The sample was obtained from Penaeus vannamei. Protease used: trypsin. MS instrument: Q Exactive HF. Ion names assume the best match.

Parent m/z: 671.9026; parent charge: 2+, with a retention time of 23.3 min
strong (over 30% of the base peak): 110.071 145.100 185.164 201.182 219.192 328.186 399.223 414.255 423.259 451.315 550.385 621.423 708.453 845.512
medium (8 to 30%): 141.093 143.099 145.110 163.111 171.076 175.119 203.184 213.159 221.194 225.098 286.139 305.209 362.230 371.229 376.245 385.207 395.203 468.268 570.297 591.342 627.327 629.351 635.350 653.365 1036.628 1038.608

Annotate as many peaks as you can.
m/z 110.071: imm H
m/z 185.164: a2
m/z 213.159: b2
m/z 225.098: HS internal
m/z 286.139: DAV internal
m/z 328.186: b3
m/z 371.229: a4
m/z 395.203: AVHS internal
m/z 399.223: b4
m/z 414.255: y5-H2O++
m/z 423.259: y5++
m/z 451.315: y1
m/z 550.385: y2
m/z 621.423: y3
m/z 635.350: b6
m/z 708.453: y4
m/z 845.512: y5

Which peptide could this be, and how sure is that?
VIDAVHSAVK[+304.2054]
Match probability: 99%

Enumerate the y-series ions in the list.
y1, y2, y3, y4 and y5.